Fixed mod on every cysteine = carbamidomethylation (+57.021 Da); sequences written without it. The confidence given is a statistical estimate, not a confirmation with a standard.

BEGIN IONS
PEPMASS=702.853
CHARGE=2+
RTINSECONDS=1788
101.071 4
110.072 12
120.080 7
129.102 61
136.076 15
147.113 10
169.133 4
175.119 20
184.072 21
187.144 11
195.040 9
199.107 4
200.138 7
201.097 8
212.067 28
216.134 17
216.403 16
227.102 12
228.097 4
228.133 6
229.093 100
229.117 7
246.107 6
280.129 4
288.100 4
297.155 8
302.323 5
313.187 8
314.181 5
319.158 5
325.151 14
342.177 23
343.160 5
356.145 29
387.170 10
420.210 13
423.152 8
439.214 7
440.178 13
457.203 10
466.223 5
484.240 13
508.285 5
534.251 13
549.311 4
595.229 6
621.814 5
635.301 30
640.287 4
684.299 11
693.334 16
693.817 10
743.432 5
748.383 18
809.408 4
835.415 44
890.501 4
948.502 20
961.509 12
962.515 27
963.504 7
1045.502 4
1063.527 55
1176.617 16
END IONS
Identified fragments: 147.113 y1+, 319.158 y3+, 420.210 y4+, 534.251 y5+, 635.301 y6+, 748.383 y7+, 835.415 y8+, 948.502 y9+, 1063.527 y10+, 1176.617 y11+, 229.093 b2+, 342.177 b3+, 457.203 b4+, 129.102 y1-H2O+, 212.067 b2-NH3+, 325.151 b3-NH3+, 440.178 b4-NH3+, 640.287 b6-NH3+, 201.097 a2+, 314.181 a3+, 200.138 NI-CO internal, 228.133 NI internal, 229.117 ID internal, 343.160 NID internal
Possible peptides:
1) NNIDLSITNTGDK (99%)
Elemental formula: C57H97N17O24
Theoretical neutral mass: 1403.6892 Da
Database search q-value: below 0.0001
Protein match: Bip/Heat shock protein 70 / Zinc finger/ C3HC4 type (QR46_0237, A0A132P0C8)
Residues whose order the peaks leave open: G11-D12

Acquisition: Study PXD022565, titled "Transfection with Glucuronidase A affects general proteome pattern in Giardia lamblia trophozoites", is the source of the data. Species: Giardia duodenalis assemblage B. Recorded for this sample: strain: WBC6; material: trophozoites; genotype: wild type (untransfected); medium: modified TYI-S-33. The peptides result from digestion with trypsin. Mass spectrometer Q Exactive HF, fragmentation HCD.